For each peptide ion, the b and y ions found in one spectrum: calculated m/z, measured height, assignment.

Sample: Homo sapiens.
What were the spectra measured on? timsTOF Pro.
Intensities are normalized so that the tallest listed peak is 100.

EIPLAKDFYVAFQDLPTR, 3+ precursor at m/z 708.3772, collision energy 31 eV
243.134 39 b2
365.198 64 y6²⁺
373.219 89 y3
438.732 86 y7²⁺
453.271 20 b4
474.251 81 y8²⁺
486.303 100 y4
601.330 44 y5
605.317 99 y10²⁺
729.389 66 y6
876.457 45 y7
940.999 32 y16²⁺
947.495 75 y8
1046.563 67 y9
1077.562 46 b9
1247.667 30 b11

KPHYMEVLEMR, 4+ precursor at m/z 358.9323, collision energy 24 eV
306.159 98 y2
329.163 46 b5²⁺
363.214 78 b3
435.202 100 y3
443.218 61 b7²⁺
526.277 42 b4
548.286 57 y4
564.281 37 b9²⁺
657.318 56 b5
786.360 39 b6
885.429 54 b7

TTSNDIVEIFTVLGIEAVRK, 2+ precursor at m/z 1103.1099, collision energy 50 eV
290.135 76 b3
303.214 39 y2
402.282 67 y3
404.178 50 b4
473.319 42 y4
519.205 74 b5
602.362 100 y5
632.289 82 b6
715.446 52 y6
731.357 38 b7
772.468 76 y7
860.400 27 b8
885.552 85 y8
973.484 40 b9
984.620 40 y9
1085.668 74 y10
1120.552 50 b10
1221.600 57 b11
1232.736 22 y11
1345.820 46 y12
1474.863 48 y13
1573.931 19 y14
1687.015 47 y15

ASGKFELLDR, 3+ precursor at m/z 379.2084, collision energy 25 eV
403.230 100 y3
516.314 59 y4
532.790 100 y9²⁺
645.357 70 y5
792.425 33 y6
920.520 50 y7

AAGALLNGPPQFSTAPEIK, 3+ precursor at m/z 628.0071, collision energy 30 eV
384.224 31 b5
446.742 33 y8²⁺
486.292 56 y4
497.308 41 b6
557.329 18 y5
607.824 100 y11²⁺
611.351 16 b7
636.335 4 y12²⁺
658.377 24 y6
668.373 31 b8
745.409 57 y7
749.899 29 y14²⁺
765.425 25 b9
862.478 62 b10
892.477 61 y8
990.537 4 b11
1020.536 29 y9
1117.589 34 y10
1137.605 25 b12
1214.642 24 y11
1271.663 9 y12
1385.706 20 y13